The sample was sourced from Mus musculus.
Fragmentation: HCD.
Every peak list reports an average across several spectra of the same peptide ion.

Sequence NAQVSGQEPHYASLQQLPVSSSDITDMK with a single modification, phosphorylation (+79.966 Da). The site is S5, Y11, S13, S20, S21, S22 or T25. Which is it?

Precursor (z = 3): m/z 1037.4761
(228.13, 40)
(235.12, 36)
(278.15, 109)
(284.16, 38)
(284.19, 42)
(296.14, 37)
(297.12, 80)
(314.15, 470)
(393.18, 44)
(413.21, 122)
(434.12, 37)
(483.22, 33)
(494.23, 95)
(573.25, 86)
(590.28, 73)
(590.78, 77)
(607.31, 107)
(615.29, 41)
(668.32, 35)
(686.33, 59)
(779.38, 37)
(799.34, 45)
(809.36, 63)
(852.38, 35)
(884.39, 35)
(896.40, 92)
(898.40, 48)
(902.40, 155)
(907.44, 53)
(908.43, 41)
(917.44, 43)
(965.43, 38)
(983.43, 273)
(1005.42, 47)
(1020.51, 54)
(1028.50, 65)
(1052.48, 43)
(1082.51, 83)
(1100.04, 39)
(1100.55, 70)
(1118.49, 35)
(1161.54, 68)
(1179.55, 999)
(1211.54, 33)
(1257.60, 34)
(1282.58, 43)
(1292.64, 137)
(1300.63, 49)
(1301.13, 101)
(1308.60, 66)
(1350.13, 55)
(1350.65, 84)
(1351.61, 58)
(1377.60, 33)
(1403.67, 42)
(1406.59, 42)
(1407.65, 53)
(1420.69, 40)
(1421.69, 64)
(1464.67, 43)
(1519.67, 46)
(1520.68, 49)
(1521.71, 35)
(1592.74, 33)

S13 is the site: NAQVSGQEPHYAS[Phospho]LQQLPVSSSDITDMK. Agreement with b11 at 1211.54 and b12 at 1282.58 is found for S13 but not for Y11. S13, not S20, is consistent with y9 at 983.43, y11 at 1179.55 and y12 at 1292.64. Compatible with b11 at 1211.54 and b12 at 1282.58: S13. Not compatible: S5.

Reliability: confident
Ion assignments:
228.13	int(QV)
235.12	int(PH)
278.15	y2
284.16	int(PVS)
296.14	b3-H2O
297.12	b3-NH3
314.15	b3
393.18	y3
413.21	b4
483.22	b5-NH3
494.23	y4
573.25	int(PVSSSD)
590.28	y11²⁺
590.78	y11²⁺ 13C
607.31	y5
809.36	y7
896.40	y8
917.44	b17-H3PO4²⁺
965.43	y9-H2O
983.43	y9
1082.51	y10
1100.04	y20-H3PO4²⁺
1100.55	y20-H3PO4²⁺ 13C
1161.54	y11-H2O
1179.55	y11
1211.54	b11
1282.58	b12
1292.64	y12
1403.67	y13-NH3
1420.69	y13
1421.69	y13 13C
1592.74	b15-H3PO4